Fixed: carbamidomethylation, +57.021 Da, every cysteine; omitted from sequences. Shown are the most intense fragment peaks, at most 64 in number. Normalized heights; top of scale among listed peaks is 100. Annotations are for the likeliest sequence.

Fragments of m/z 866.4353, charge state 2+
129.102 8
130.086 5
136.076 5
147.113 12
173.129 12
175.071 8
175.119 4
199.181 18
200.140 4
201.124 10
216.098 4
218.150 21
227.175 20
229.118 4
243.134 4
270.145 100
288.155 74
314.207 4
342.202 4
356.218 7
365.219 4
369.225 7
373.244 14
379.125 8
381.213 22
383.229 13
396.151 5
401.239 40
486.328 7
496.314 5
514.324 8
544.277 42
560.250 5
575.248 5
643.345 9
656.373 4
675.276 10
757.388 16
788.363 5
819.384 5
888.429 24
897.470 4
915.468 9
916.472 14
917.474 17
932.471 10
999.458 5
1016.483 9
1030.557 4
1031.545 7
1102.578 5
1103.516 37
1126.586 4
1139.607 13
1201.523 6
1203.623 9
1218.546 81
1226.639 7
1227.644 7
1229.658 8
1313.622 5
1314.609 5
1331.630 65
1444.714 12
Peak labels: 147.113 [y1+ +K], 218.150 [y2+ +A], 381.213 [y3+ +Y], 544.277 [y4+ +Y], 643.345 [y5+ +V], 757.388 [y6+ +N], 888.429 [y7+ +M], 1016.483 [y8+ +Q], 1103.516 [y9+ +S], 1218.546 [y10+ +D], 1331.630 [y11+ +L], 1444.714 [y12+ +L], 175.071 [b2+ +SS], 288.155 [b3+ +L], 401.239 [b4+ +L], 514.324 [b5+ +L], 129.102 [y1-H2O+], 130.086 [y1-NH3+], 200.140 [y2-H2O+], 201.124 [y2-NH3+], 999.458 [y8-NH3+], 1201.523 [y10-NH3+], 1313.622 [y11-H2O+], 1314.609 [y11-NH3+], 270.145 [b3-H2O+], 383.229 [b4-H2O+], 496.314 [b5-H2O+], 373.244 [a4+], 486.328 [a5+], 199.181 [LL-CO internal], 216.098 [SQ internal], 227.175 [LL internal], 229.118 [LD internal], 314.207 [SLL internal], 342.202 [LLD internal], 136.076 [imm. Y]
Peptide matches:
- SSLLLDSQMNVYYAK (high, 99%)
Modified residues: none; Calculated mass: 1730.8549 Da; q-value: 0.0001; Source protein: Slr0708 protein (slr0708, Q55972); Organism: Synechocystis sp.; Observed mass: 1730.856 Da

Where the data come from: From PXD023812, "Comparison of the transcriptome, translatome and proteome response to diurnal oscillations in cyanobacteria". Sampled organism(s): Synechocystis sp. PCC 6803 substr. GT-I. Sample details: strain: PCC 6803 substrain GT-I; material: cells; medium: BG-11; setting: turbidostat photobioreactor, artificial day-night light regime, 7% CO2. The proteins were cleaved with trypsin. Fragmentation by HCD; spectra measured on Q Exactive HF.